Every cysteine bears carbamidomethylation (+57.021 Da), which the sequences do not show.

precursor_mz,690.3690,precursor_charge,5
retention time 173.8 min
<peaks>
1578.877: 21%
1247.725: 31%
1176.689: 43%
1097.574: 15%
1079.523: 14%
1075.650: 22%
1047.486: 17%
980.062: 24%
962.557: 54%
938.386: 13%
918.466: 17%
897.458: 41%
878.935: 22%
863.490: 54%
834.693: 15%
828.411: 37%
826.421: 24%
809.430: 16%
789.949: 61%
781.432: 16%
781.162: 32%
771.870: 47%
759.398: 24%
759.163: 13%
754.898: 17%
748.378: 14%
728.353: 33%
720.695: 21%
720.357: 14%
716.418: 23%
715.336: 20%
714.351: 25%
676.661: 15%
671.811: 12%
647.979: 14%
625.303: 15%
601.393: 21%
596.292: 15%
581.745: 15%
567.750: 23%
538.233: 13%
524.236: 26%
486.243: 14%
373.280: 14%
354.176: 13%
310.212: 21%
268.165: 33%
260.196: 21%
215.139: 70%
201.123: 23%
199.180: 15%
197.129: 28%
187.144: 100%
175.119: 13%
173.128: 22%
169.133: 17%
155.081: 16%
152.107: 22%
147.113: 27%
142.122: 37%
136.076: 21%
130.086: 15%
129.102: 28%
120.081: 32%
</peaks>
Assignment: [+42.0106]-LTISPDYAYGATGHPGIIPPHATLVFDVELLK
Assignment confidence: 90%
Error: -1.2 ppm; Share of listed intensity explained: 42%; Measured neutral mass: 3446.809 Da; Residues whose order the peaks leave open: L1-H14, P15-I17, P19-H21, V28-E29
Marked peaks:
147.113 → y1
260.196 → y2
373.280 → y3
187.144 → y3(2+)
601.393 → y5
716.418 → y6
863.490 → y7
962.557 → y8
1075.650 → y9
1176.689 → y10
1247.725 → y11
1578.877 → y14
789.949 → y14(2+)
980.062 → y18(2+)
878.935 → b17(2+)
129.102 → y1-H2O
130.086 → y1-NH3
781.432 → y14-NH3(2+)
268.165 → PGI internal
120.081 → imm. F
136.076 → imm. Y

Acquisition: This one is from Homo sapiens. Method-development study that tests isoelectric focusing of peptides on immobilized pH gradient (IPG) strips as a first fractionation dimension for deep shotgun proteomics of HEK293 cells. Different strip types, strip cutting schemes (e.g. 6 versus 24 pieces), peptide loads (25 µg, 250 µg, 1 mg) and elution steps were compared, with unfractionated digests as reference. The sample: run type: fraction series; strain: HEK293; material: cells; dose: 250 µg peptide; fraction: 05. The enzyme used for digestion was trypsin. Fragmentation by HCD.